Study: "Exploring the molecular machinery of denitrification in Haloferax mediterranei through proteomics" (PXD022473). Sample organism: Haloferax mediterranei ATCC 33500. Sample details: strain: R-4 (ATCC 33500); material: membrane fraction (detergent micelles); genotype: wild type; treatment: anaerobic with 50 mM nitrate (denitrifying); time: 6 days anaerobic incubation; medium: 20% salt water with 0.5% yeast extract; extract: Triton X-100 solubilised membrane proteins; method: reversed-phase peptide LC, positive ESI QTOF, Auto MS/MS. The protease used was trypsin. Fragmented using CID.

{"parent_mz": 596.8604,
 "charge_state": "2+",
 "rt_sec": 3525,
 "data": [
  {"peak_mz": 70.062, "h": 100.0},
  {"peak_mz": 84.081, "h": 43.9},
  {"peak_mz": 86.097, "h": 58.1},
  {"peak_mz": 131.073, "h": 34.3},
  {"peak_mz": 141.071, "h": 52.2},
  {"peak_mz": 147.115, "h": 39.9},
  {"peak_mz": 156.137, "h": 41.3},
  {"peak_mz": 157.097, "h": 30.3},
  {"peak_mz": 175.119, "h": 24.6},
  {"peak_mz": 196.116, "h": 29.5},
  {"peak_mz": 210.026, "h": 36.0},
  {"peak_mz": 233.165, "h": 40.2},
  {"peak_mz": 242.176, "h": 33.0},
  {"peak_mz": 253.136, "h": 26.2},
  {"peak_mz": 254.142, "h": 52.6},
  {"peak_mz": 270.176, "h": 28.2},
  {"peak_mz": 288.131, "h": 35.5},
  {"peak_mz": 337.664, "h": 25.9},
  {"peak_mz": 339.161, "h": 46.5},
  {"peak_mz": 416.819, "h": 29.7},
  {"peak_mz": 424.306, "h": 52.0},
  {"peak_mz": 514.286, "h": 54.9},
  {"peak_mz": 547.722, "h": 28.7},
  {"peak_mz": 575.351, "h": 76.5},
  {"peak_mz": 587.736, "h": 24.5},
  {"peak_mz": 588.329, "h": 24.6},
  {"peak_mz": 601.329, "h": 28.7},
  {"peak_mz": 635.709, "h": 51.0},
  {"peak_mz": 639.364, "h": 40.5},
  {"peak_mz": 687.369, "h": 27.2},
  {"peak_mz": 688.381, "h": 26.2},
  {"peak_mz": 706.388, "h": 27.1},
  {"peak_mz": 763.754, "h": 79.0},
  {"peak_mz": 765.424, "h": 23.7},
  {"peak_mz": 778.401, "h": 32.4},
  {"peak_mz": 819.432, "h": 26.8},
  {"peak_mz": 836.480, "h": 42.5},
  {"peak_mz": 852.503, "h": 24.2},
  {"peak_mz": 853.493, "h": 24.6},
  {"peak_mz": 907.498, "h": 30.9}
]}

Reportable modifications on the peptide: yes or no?
Yes. Modification(s): carbamylation on the N-terminus.

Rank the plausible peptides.
1. (carb)-ILAGRPNAPLK [85%]

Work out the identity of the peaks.
| m/z | ion |
|---|---|
| 147.12 | y1 |
| 852.50 | y8 |
| 157.10 | b1 |
| 270.18 | b2 |
| 765.42 | b7 |
| 836.48 | b8 |
| 819.43 | b8-NH3 |
| 70.06 | imm(P) |
| 84.08 | imm(K-NH3) |
| 86.10 | imm(L/I) |

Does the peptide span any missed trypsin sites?
Zero.